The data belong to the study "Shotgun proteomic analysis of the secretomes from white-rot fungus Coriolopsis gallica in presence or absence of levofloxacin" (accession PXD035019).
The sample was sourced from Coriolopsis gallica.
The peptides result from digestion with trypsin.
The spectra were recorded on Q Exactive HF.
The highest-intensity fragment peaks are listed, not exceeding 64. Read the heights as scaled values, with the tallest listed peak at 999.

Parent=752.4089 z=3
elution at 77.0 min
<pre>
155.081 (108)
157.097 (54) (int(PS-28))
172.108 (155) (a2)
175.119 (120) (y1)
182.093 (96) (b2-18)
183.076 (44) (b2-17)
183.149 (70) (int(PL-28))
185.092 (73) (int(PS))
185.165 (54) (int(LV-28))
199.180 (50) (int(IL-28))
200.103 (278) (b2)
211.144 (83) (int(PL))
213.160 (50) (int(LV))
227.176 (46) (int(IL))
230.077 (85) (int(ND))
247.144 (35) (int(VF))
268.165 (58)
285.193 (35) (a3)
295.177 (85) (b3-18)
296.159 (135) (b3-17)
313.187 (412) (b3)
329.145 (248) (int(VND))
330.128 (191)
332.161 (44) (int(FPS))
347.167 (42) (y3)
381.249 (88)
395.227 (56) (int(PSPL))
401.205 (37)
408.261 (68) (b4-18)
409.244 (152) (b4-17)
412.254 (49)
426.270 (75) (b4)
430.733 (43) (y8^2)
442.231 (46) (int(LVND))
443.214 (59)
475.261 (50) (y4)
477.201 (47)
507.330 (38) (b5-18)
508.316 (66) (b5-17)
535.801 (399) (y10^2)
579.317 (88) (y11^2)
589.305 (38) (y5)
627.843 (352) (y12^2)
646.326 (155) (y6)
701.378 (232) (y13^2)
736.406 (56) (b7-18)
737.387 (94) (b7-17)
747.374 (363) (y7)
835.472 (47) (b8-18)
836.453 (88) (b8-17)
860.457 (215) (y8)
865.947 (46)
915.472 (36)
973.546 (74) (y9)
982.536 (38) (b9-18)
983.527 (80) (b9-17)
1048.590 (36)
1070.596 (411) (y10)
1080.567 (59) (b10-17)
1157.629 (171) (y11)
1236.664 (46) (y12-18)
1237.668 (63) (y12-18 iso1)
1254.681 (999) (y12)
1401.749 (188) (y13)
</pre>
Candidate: QAILVNDVFPSPLITGNKGDR via the M+1 peak
Match confidence: high, 85%
Molecular formula: C100H164N28O31 | Calculated mass: 2253.2117 Da | Neutral mass: 2254.205 Da (M+1 peak)